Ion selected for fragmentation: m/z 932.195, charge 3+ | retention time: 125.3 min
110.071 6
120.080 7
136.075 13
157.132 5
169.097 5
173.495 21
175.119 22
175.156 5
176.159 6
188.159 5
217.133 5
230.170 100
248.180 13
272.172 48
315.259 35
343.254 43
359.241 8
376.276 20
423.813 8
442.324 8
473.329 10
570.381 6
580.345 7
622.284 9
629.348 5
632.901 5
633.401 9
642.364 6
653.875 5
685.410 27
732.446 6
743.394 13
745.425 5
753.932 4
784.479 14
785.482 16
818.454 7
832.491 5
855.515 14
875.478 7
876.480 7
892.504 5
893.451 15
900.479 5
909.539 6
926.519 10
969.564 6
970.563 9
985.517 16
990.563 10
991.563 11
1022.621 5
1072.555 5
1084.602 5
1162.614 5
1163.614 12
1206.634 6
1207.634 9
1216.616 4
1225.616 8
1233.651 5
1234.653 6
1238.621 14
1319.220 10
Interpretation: (tmt)-LK(tmt)NAYEESLEHLETFK(tmt)R
Match confidence: fairly high
Modifications: a TMT 6/10/11-plex tag on the N-terminus, a TMT 6/10/11-plex tag on K2 and a TMT 6/10/11-plex tag on K16
Molecular formula: C118[13C]12H207N28[15N]3O36
Intensity explained: 37%
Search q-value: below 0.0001
Order not shown by the fragments: K2-E7, S8-L9, E13-K16
Interpreted peaks: 110.071 = H immonium, 120.080 = F immonium, 136.075 = Y immonium, 175.119 = y1, 230.170 = tag ion, 315.259 = a1, 343.254 = b1, 580.345 = y7^2, 653.875 = b7^2, 745.425 = b9-17^2, 753.932 = b9^2, 818.454 = b10^2, 892.504 = y5-17, 909.539 = y5, 926.519 = p-17^3, 1022.621 = y6

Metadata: The sample originates from Sus scrofa domesticus. Sample details: strain: Large White; material: myocardial tissue. Enzymatic digestion was performed using trypsin. MS2 spectra: HCD, acquired on Orbitrap Fusion.